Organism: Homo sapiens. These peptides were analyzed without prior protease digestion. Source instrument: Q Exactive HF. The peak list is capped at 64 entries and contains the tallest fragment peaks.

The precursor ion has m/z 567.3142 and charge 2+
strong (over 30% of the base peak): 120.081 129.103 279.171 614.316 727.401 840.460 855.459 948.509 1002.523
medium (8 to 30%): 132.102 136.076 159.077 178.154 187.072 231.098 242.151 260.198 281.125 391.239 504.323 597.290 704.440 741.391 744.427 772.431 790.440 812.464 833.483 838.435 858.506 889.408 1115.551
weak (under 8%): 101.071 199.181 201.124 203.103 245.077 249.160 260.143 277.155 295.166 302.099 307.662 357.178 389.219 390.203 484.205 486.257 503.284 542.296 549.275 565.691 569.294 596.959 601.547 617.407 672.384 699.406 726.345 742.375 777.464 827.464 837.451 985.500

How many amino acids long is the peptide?
It contains 9 residues.

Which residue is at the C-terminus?
L/I = leucine or isoleucine.

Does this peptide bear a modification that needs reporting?
Modifications to report: none.

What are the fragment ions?
101.071 is Imm-Q, 120.081 is Imm-F, 132.102 is y1, 242.151 is internal IQ, 245.077 is internal ED, 279.171 is y2, 307.662 is b5^2, 357.178 is internal DIQ, 389.219 is y3-H2O, 390.203 is y3-NH3, 486.257 is b4, 503.284 is y4-NH3, 597.290 is b5-NH3, 614.316 is b5, 699.406 is a6, 727.401 is b6, 744.427 is y6-NH3, 827.464 is a7, 837.451 is b7-H2O, 838.435 is b7-NH3, 855.459 is b7, 985.500 is b8-NH3, 1002.523 is b8

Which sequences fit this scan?
KEDIQIQFL, probability 0.99
Further peaks fit a co-eluting peptide: GEDESLLMKL [z=2] - 187.072 is b2, 260.198 is y2, 302.099 is b3, 391.239 is y3, 504.323 is y4, 617.407 is y5, 704.440 is y6, 833.483 is y7, 948.509 is y8